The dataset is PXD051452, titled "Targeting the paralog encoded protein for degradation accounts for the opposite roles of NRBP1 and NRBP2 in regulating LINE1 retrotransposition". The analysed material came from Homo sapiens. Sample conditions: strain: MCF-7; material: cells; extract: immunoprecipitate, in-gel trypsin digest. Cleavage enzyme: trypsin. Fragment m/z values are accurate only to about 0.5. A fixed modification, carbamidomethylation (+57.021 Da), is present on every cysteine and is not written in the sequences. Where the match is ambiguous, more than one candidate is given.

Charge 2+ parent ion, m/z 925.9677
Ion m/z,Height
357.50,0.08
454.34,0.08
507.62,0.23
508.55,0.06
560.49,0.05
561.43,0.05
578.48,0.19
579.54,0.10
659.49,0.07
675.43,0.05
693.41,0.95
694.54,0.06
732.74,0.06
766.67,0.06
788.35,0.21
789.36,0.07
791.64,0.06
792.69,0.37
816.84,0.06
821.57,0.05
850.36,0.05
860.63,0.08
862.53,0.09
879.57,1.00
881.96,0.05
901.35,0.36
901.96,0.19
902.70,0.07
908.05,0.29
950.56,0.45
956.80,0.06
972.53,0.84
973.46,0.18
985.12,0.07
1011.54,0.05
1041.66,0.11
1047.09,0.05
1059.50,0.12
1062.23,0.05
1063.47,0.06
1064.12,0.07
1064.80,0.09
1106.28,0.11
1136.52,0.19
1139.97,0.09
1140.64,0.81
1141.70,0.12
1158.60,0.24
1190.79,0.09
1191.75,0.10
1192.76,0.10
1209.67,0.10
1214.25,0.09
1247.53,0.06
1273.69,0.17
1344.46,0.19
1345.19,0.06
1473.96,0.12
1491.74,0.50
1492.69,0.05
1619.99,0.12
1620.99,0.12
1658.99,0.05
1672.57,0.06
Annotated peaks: 879.57 y8, 693.41 y6, 972.53 b8, 1140.64 b10-H2O, 1491.74 b13, 950.56 y9, 792.69 y7, 901.35 b7, 1158.60 b10, 507.62 y4, 788.35 b6, 578.48 y5, 973.46 b8 isotope, 1273.69 b11, 1473.96 b13-H2O, 1059.50 b9, 1620.99 b14 isotope, 1619.99 b14, 1041.66 b9-H2O, 579.54 y5 isotope, 862.53 y8-NH3, 659.49 b5, 789.36 b6 isotope, 694.54 y6 isotope, 508.55 y4 isotope, 1063.47 y10, 1492.69 b13 isotope, 1658.99 b15-H2O, 675.43 y6-H2O
Match: [+26.0157]-LYQEVEIASVDAFQGR
Estimated confidence: probable
Monoisotopic mass: 1849.9210 Da
Precursor error: -0.1 ppm
Backbone bonds with an ion: 10 of 15
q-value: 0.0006
Organism: Homo sapiens
Precursor neutral mass: 1849.921 Da